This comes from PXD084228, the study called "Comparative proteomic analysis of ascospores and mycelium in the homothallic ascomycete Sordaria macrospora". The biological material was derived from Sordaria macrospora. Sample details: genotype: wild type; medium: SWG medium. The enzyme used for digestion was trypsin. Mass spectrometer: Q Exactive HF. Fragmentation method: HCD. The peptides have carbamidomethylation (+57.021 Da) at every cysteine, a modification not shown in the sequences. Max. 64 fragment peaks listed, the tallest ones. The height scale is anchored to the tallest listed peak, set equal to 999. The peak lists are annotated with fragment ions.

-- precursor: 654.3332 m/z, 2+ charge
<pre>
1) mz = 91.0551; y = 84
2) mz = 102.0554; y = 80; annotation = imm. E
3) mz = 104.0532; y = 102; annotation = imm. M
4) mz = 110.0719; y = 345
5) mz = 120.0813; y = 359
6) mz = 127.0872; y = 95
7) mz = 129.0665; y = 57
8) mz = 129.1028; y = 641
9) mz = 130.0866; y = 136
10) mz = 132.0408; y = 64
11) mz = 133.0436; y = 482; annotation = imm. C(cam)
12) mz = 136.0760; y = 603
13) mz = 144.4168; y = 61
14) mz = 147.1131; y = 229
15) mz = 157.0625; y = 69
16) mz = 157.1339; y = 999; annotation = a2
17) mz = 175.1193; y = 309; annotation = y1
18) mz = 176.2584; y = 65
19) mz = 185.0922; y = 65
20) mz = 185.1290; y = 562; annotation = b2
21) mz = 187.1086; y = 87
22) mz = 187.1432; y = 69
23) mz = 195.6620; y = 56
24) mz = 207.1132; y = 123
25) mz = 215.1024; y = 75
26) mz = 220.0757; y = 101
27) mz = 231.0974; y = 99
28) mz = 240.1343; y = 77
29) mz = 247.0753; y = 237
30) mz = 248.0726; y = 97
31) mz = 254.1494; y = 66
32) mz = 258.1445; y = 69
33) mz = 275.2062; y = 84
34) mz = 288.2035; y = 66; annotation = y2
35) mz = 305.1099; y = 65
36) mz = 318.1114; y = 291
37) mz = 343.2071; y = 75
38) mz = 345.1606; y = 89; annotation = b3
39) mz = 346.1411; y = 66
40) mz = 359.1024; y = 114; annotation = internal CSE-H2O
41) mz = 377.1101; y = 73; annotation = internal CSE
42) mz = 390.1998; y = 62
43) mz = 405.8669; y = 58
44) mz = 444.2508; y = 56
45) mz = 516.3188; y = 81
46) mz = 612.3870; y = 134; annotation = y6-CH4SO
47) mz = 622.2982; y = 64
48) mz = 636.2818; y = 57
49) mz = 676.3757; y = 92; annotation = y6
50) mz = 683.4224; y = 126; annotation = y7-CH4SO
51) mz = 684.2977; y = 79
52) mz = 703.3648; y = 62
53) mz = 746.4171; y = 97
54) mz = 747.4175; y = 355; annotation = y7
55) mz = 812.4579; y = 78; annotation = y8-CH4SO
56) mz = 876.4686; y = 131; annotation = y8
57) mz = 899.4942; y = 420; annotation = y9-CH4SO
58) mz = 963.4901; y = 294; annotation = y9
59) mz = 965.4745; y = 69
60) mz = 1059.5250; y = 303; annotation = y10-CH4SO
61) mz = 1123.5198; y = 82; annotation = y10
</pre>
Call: AICSEAGLM[Oxidation]ALR (0.90)
Monoisotopic mass: 1306.6373 Da
Precursor error: +11.1 ppm
Explained intensity: 48%
Species: Sordaria macrospora
Order not shown by the fragments: A1-I2, G7-A10